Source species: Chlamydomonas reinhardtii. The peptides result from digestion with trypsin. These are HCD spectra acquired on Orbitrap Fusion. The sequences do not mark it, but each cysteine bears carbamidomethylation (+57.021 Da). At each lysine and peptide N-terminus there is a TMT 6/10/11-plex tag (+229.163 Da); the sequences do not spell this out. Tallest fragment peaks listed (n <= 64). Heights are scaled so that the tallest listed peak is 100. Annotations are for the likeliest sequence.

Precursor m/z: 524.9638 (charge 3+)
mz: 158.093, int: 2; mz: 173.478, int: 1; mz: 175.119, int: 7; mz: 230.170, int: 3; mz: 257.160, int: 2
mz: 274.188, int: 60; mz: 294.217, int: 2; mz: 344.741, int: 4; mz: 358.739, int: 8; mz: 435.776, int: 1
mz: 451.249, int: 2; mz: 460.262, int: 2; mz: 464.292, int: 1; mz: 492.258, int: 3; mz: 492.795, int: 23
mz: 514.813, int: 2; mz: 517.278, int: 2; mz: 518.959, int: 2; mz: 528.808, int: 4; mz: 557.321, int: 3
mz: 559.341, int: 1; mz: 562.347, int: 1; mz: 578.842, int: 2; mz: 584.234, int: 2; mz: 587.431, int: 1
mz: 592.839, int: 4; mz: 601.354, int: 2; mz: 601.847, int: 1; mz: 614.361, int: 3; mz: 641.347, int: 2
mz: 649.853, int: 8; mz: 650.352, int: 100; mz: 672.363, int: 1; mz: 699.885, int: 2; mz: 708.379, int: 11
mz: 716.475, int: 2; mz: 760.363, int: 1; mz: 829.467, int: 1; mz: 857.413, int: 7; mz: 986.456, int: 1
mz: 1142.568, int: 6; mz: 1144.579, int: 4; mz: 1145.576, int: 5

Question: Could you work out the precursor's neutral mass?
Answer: That works out to 1571.870 Da: (m/z − 1.00728) × 3.

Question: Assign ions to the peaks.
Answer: y1 = 175.12, y2 = 274.19, y5 = 517.28, y8 = 760.36, y9 = 857.41, y10 = 986.46, b1 = 587.43, b1++ = 294.22, b2 = 716.48, b2++ = 358.74, b4++ = 435.78, b5++ = 464.29, b6++ = 528.81, b7++ = 557.32, b8++ = 592.84, b9++ = 650.35, b10++ = 699.89, y1-NH3 = 158.09, y2-NH3 = 257.16, b9-H2O++ = 641.35, prec-H2O+++ = 518.96, tag ion = 230.17

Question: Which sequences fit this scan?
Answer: KEPGGEGADVR (prob. 99%)